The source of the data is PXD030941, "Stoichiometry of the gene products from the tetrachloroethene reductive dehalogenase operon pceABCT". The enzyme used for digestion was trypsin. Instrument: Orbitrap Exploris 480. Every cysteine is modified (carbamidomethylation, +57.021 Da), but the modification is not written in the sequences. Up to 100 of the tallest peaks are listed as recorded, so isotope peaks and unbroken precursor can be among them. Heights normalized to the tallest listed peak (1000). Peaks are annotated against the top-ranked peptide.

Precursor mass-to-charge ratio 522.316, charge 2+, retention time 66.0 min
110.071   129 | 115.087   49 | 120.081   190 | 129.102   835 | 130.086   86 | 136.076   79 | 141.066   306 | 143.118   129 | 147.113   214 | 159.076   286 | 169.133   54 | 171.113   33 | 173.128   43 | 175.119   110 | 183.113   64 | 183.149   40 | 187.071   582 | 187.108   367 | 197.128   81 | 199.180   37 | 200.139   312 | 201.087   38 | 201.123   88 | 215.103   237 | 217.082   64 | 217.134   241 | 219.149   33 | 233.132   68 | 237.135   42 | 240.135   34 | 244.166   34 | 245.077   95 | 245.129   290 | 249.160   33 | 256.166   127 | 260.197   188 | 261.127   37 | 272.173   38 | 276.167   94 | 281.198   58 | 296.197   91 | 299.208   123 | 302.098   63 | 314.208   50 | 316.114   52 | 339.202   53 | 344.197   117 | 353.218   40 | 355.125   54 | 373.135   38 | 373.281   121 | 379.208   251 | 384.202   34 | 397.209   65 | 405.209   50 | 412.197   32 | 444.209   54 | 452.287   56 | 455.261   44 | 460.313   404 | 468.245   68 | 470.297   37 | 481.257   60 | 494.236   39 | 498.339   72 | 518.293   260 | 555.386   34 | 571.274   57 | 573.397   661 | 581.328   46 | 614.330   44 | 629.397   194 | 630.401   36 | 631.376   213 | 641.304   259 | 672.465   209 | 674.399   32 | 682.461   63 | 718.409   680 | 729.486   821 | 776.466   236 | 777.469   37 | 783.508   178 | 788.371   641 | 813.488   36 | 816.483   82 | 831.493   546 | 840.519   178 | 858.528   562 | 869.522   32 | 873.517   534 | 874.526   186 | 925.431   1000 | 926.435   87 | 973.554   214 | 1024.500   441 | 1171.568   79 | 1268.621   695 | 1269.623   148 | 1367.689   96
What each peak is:
mz,ion
120.081,immonium F
129.102,y1-H2O
130.086,y1-NH3
143.118,a2
147.113,y1
171.113,b2
260.197,y2
373.281,y3
614.330,b6
629.397,y6
630.401,y6 M+1
776.466,y7
777.469,y7 M+1
873.517,y8
874.526,y8 M+1
Best match: GIPFAQGLLK (probable)
Elemental formula: C50H82N12O12 | Bond coverage: 7 of 9 | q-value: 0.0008 | Peptide ends: one end was not made by the enzyme